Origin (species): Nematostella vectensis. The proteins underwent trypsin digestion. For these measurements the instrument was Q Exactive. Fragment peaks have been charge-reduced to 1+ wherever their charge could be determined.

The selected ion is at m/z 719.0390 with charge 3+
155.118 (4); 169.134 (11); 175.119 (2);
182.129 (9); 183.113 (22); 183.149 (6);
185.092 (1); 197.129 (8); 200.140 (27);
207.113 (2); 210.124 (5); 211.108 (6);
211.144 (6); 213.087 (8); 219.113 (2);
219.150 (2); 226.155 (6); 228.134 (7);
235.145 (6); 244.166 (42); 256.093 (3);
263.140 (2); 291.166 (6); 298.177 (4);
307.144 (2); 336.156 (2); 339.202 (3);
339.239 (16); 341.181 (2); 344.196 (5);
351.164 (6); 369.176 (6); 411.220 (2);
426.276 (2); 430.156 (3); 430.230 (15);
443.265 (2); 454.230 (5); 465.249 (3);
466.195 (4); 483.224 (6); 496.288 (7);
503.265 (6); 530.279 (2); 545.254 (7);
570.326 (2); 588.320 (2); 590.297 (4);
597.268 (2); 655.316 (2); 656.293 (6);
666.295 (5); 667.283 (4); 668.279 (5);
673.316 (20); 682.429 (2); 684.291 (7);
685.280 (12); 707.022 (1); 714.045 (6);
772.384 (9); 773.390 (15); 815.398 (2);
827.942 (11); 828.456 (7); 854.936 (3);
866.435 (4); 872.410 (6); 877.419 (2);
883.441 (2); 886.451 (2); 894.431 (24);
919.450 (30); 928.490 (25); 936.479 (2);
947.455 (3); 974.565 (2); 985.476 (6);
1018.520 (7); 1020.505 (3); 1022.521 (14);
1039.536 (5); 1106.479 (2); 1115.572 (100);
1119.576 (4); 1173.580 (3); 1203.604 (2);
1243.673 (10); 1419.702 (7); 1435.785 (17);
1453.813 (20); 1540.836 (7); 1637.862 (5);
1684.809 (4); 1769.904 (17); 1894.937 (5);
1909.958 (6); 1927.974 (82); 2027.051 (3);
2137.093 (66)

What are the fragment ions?
169.134 -> PV-28 internal; 183.149 -> PL-28 internal; 185.092 -> SP internal; 197.129 -> PV internal; 200.140 -> a2; 210.124 -> b2-18; 211.108 -> b2-17; 211.144 -> PL internal; 226.155 -> y2-18; 228.134 -> b2; 244.166 -> y2; 298.177 -> SPL internal; 339.239 -> PLK internal; 344.196 -> PVF internal; 369.176 -> b4-17; 430.156 -> QDGE internal; 430.230 -> y4; 443.265 -> PVFV internal; 483.224 -> b5-18; 545.254 -> y5; 597.268 -> b6-18; 656.293 -> y6-17; 673.316 -> y6; 682.429 -> PLKPVF internal; 684.291 -> b7-18; 685.280 -> b7-17; 772.384 -> y7; 827.942 -> y15^2; 854.936 -> b16-17^2; 883.441 -> b17-17^2; 894.431 -> b9-18; 919.450 -> y8; 1018.520 -> y9; 1022.521 -> b10-18; 1115.572 -> y10; 1119.576 -> b11-18; 1243.673 -> y11; 1435.785 -> y13-18; 1453.813 -> y13; 1540.836 -> y14; 1637.862 -> y15-17; 1769.904 -> y16; 1894.937 -> b18-17; 1909.958 -> y18-18; 1927.974 -> y18; 2027.051 -> y19

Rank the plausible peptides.
QVGTDNSPLKPVFVQDGEPK 0.99

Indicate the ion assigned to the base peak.
m/z 1115.572 represents y10, namely the last 10 residues (PVFVQDGEPK), charge 1+.

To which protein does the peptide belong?
Neuroglian (NEMVEDRAFT_v1g240518, A7RT95), residues 296 to 315.

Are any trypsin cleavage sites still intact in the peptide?
Missed sites: 0.